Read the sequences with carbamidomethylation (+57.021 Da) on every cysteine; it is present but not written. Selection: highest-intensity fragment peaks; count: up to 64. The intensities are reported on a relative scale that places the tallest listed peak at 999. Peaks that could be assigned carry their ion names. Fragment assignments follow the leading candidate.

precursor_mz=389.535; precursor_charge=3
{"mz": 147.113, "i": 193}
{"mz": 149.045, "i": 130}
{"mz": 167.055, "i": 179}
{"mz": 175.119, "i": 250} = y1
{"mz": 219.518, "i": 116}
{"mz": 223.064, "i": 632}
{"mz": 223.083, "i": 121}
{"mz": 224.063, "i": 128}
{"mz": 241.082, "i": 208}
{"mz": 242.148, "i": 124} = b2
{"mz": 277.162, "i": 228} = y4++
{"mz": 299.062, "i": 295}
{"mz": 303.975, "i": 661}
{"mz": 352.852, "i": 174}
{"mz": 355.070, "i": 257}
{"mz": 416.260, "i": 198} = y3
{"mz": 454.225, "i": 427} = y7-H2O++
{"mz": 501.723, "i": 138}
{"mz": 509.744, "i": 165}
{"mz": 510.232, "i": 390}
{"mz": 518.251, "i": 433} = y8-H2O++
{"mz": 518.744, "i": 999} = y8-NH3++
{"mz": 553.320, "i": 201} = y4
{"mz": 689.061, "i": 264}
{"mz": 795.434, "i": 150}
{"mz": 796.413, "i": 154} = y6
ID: LQEENHQLR
Assignment confidence: 99%
Mods: none; Calculated mass: 1165.5840 Da; Explained intensity: 42%; Protein: RUN and FYVE domain containing 2 (RUFY2, A0ABI0NMX8); Location: 352-360; Taxon: Bos taurus; Residues the ladder does not order: L1-Q2, E4-N5, Q7-L8

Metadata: Sample from Bos taurus. Conditions of this sample: material: hypothalamic arcuate nucleus. Protease used: trypsin. The instrument in this experiment was Q Exactive HF; ions were fragmented by HCD.